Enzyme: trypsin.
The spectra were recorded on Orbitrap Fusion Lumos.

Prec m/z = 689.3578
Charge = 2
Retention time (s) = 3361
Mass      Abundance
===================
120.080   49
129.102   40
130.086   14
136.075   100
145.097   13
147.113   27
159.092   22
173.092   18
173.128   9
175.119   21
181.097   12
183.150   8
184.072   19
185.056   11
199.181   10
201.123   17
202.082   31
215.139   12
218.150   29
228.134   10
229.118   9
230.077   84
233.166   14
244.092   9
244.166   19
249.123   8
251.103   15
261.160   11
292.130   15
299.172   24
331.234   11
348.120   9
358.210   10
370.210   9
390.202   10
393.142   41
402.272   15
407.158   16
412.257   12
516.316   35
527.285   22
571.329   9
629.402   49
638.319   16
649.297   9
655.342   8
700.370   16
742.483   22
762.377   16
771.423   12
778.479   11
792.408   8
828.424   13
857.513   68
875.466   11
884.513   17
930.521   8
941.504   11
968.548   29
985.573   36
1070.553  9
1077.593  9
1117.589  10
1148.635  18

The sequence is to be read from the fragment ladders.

The 2+ precursor at m/z 689.3578 corresponds to a neutral mass of 1376.701 Da.

y ladder as read from the C-terminus, with water plus a proton (19.018) as the base:
y1 147.113: +128.095 = K
y2 218.150: +71.037 = A
y3 331.234: +113.084 = L/I
y4 402.272: +71.038 = A
y5 516.316: +114.044 = N
y6 629.402: +113.086 = L/I
y7 742.483: +113.081 = L/I
y8 857.513: +115.030 = D
y9 985.573: +128.060 = Q
y10 1148.635: +163.062 = Y
From the final y ion to the whole peptide (MH+): 229.07 = a gap (could be D + N, in either order)

b fragments, read from the N-terminus, starting with one proton (1.007):
b2 230.077: +229.070 = a gap (could be D + N, in either order)
b3 393.142: +163.065 = Y

Putting the steps together: <gap 229.070>YQDLLNALAK. This is not a full sequence. Any L could be I.

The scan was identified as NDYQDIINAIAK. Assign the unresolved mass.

The gap of 229.070 is ND, calculated 229.070.
Its calculated mass is 1376.694 Da, and the precursor gives 1376.701.

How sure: secure
What each peak is:
147.113	y1
218.150	y2
331.234	y3
402.272	y4
516.316	y5
629.402	y6
742.483	y7
857.513	y8
985.573	y9
1148.635	y10
230.077	b2
393.142	b3
129.102	y1-H2O
130.086	y1-NH3
201.123	y2-NH3
968.548	y9-NH3
202.082	a2
228.134	int(IN)
229.118	int(DI)
244.092	int(QD)
292.130	int(YQ)
299.172	int(INA)
370.210	int(NAIA)
407.158	int(DYQ)
412.257	int(IINA)
136.075	immonium Y